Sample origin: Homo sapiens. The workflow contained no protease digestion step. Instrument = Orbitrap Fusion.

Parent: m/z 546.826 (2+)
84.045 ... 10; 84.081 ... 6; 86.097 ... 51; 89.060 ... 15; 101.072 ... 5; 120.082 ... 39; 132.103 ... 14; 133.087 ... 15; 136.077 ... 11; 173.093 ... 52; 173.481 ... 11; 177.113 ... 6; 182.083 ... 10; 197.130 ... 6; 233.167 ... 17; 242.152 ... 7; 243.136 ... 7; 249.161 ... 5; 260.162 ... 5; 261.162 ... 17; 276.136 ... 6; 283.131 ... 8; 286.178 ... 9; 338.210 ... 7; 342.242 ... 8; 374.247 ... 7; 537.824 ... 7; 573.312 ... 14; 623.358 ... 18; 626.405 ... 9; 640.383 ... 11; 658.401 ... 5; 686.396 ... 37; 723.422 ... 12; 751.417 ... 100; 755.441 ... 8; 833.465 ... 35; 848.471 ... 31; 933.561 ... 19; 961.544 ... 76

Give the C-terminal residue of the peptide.
Leucine or isoleucine (L/I).

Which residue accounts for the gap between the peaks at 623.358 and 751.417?
Observed 128.059, residue mass 128.059, matched to glutamine (Q).

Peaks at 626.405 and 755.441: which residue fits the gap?
A residue mass of 129.043, that of glutamate (E), matches the observed gap of 129.036.

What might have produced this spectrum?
{"(pyro)-QLLERQPLL": "firm"}

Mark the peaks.
b6	751.42
Imm-L/I	86.10
b7	848.47
b5	623.36
y1	132.10
a6	723.42
a1	84.05
y5	626.41
y6	755.44
y3	342.24
internal LE	243.14
precursor-H2O++	537.82
b3	338.21
a2	197.13
Imm-Q	101.07